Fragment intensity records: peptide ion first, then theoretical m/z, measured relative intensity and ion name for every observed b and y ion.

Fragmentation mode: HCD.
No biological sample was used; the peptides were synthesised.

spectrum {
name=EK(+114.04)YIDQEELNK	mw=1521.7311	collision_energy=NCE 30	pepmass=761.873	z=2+
#mass | rel_int | assignment
147.1128 | 15 | y1
261.1557 | 48 | y2
372.1878 | 38 | b2
374.2398 | 29 | y3
503.2824 | 26 | y4
535.2511 | 25 | b3
575.2566 | 1 | b8^2+
632.3250 | 18 | y5
648.3351 | 6 | b4
697.3515 | 11 | y10^2+
760.3835 | 29 | y6
763.3621 | 3 | b5
875.4105 | 92 | y7
891.4207 | 6 | b6
988.4946 | 61 | y8
1020.4633 | 4 | b7
1149.5059 | 3 | b8
1151.5579 | 100 | y9
1262.5900 | 2 | b9
}

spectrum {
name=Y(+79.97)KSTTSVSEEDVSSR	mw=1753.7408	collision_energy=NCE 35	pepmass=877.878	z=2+
#mass | rel_int | assignment
175.1190 | 14 | y1
262.1510 | 5 | y2
349.1830 | 23 | y3
372.1319 | 65 | b2
448.2514 | 64 | y4
459.1639 | 14 | b3
560.2116 | 3 | b4
563.2784 | 23 | y5
692.3210 | 17 | y6
756.3629 | 8 | y14^2+
821.3635 | 14 | y7
908.3956 | 85 | y8
1007.4640 | 42 | y9
1094.4960 | 75 | y10
1195.5437 | 63 | y11
1296.5914 | 46 | y12
1307.5039 | 4 | b11
1383.6234 | 100 | y13
}

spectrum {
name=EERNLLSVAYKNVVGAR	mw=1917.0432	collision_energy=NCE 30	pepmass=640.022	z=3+
#mass | rel_int | assignment
175.1190 | 14 | y1
246.1561 | 2 | y2
303.1775 | 18 | y3
321.6639 | 4 | b5^2+
372.2298 | 31 | y7^2+
378.2060 | 4 | b6^2+
402.2459 | 39 | y4
415.1936 | 2 | b3
421.7220 | 13 | b7^2+
453.7614 | 21 | y8^2+
471.2562 | 6 | b8^2+
489.2800 | 19 | y9^2+
501.3144 | 26 | y5
506.7747 | 7 | b9^2+
529.2365 | 3 | b4
538.8142 | 6 | y10^2+
582.3302 | 9 | y11^2+
615.3573 | 100 | y6
638.8723 | 3 | y12^2+
642.3206 | 11 | b5
652.3539 | 2 | b11^2+
709.3754 | 8 | b12^2+
743.4523 | 30 | y7
752.4357 | 1 | y14^2+
755.4046 | 10 | b6
758.9095 | 4 | b13^2+
842.4366 | 16 | b7
906.5156 | 20 | y8
941.5051 | 13 | b8
977.5527 | 15 | y9
1012.5422 | 26 | b9
1076.6211 | 2 | y10
1163.6531 | 4 | y11
1175.6055 | 17 | b10
1303.7004 | 2 | b11
}